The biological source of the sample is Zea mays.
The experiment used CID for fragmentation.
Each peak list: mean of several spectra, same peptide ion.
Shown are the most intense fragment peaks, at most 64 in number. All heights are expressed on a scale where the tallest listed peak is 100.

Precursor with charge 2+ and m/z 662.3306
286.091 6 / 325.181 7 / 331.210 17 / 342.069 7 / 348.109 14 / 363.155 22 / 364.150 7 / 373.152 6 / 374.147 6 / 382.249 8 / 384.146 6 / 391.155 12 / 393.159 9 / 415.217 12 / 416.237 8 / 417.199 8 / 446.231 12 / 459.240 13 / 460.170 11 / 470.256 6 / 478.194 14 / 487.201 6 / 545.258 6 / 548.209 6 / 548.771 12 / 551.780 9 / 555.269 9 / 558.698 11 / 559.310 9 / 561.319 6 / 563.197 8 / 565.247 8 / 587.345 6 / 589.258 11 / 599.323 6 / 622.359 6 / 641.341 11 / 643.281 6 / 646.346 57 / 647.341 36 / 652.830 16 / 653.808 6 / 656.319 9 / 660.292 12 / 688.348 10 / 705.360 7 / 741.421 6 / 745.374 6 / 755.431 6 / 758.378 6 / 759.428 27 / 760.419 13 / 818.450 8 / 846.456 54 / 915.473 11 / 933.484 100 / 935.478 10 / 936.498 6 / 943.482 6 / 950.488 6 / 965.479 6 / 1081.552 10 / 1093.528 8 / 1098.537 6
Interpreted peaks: y3 331.210, y4 446.231, y5 559.310, y6 646.346, y7 759.428, y8 846.456, y9 933.484, b4 391.155, b5 478.194, y7-H2O 741.421, y8-NH3 2+ 415.217, y9-H2O 915.473, b4-H2O 373.152, b5-H2O 460.170, b7-H2O 660.292, prec-NH3 2+ 653.808, y6 iso1 647.341, y7 iso1 760.419
Top candidate: DAGFSSLSLDGVR
Confidence: secure, 99%
Molecular formula: C56H90N16O21
Monoisotopic mass: 1322.6466 Da
Matched intensity: 52%
Residues whose order the peaks leave open: D1-F4, G11-R13